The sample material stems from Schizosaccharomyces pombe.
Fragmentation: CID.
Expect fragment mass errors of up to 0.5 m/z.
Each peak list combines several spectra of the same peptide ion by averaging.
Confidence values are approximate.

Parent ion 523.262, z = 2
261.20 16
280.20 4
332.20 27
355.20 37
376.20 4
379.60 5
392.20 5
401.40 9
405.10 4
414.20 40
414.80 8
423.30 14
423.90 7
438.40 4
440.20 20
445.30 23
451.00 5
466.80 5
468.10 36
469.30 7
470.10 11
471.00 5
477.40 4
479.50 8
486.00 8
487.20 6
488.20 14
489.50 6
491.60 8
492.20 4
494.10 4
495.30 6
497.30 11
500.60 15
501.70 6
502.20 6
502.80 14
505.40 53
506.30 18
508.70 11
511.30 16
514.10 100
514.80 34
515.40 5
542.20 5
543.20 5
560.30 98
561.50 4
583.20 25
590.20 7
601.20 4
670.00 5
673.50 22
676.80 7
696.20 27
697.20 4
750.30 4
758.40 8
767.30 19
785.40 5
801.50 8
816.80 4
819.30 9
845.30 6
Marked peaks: y2 +NK = 261.20; y3 +A = 332.20; y4 +L = 445.30; y5 +D = 560.30; y6 +I = 673.50; y7 +Q = 801.50; y7^2+ = 401.40; b5 = 601.20; b7 +LA = 785.40; b3-H2O = 355.20; b5-H2O = 583.20; b7-H2O = 767.30; precursor-H2O^2+ = 514.10
First choice: EDQIDLANK
Estimated confidence: 0.99
Mods: none; Calculated monoisotopic mass: 1044.5088 Da; Share of listed intensity explained: 42%; Bonds covered: 6 of 8; From protein: Probable nucleolar pre-ribosomal-associated protein 2 (urb2, Q09804); Protein positions: 18-26; Order not fixed by the main ion series: E1-D2, N8-K9